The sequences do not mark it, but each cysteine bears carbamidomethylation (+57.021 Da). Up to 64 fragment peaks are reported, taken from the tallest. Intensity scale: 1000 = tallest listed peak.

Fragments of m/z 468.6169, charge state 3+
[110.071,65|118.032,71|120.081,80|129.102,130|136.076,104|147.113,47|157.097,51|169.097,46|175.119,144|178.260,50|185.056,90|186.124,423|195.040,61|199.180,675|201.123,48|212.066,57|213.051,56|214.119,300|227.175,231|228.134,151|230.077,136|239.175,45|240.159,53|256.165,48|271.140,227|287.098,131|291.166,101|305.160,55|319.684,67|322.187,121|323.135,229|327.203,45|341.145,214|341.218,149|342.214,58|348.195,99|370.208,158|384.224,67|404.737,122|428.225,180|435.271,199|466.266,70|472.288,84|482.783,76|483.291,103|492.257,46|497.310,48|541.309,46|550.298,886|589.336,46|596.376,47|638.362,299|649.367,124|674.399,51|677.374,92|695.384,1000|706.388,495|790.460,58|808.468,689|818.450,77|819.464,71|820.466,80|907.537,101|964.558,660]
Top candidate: IINVGVIGPLHSGK
Confidence: 99%
PTMs: none
Explained intensity: 62%
Backbone bonds with an ion: 11 of 13
From protein: Pre-mRNA-splicing factor SNU114 (SNU114, P36048)
Protein positions: 133-146
Order not shown by the fragments: S12-G13
Peak identities: 695.384: y7 | 808.468: y8 | 199.180: a2 | 964.558: y10 | 186.124: y2-18 | 214.119: int. NV | 638.362: y6 | 227.175: b2 | 271.140: int. NVG | 428.225: y4 | 370.208: int. NVGV | 228.134: int. IN | 341.218: b3 | 129.102: y1-18 | 404.737: y8(2+) | 907.537: y9 | 291.166: y3 | 348.195: y7(2+) | 677.374: y7-18 | 482.783: y10(2+) | 384.224: int. INVG | 319.684: y6(2+) | 110.071: immonium H | 790.460: y8-18 | 157.097: int. VG | 256.165: int. VGV | 497.310: b5 | 596.376: b6 | 147.113: y1 | 541.309: y5 | 492.257: int. PLHSG | 589.336: y12(2+) | 327.203: int. INV

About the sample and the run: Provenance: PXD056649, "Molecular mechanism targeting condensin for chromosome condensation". The sample originates from Saccharomyces cerevisiae. The proteins were cleaved with trypsin. The experiment used Orbitrap Fusion Lumos as its mass spectrometer.